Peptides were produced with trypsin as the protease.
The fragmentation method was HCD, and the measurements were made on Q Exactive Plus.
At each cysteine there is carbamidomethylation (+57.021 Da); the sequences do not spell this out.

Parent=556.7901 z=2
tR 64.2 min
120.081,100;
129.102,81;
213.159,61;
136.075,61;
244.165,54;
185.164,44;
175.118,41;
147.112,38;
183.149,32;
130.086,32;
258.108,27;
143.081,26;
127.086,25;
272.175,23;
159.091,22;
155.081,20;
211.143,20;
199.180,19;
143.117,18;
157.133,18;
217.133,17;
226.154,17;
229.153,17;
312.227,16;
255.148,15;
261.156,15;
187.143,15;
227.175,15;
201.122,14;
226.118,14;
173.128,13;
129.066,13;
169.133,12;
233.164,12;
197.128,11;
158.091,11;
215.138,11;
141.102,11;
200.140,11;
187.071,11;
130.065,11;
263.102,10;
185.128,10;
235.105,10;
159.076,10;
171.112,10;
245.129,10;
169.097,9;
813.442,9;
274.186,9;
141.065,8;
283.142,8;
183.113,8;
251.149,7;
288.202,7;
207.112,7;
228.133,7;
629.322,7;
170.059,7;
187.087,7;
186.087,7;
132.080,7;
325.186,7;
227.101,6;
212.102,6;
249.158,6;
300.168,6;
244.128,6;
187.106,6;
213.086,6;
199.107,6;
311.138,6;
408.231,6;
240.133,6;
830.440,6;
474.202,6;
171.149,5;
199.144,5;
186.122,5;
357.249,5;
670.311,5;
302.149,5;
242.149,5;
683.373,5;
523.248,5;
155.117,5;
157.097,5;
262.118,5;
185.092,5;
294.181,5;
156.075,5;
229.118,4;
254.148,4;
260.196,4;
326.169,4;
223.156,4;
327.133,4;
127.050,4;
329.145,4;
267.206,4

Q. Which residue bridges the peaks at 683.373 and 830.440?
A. The step is 147.067; phenylalanine (F) has residue mass 147.068 and matches it.

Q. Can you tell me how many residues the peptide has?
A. Peptide length = 10 residues.

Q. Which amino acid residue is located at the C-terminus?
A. Lysine, symbol K.

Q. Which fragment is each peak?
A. 147.112: y1, 244.165: y2, 357.249: y3, 683.373: y5, 830.440: y6, 129.066: b2, 186.087: b3, 283.142: b4, 129.102: y1-H2O, 130.086: y1-NH3, 226.154: y2-H2O, 158.091: a3, 226.118: internal AGP, 302.149: internal GPF, 474.202: internal FYY, 120.081: immonium F, 136.075: immonium Y

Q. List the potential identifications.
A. GAGPFYYLPK
Conf.: secure
Alternative assignments: n/a

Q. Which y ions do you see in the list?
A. y1, y2, y3, y5 and y6.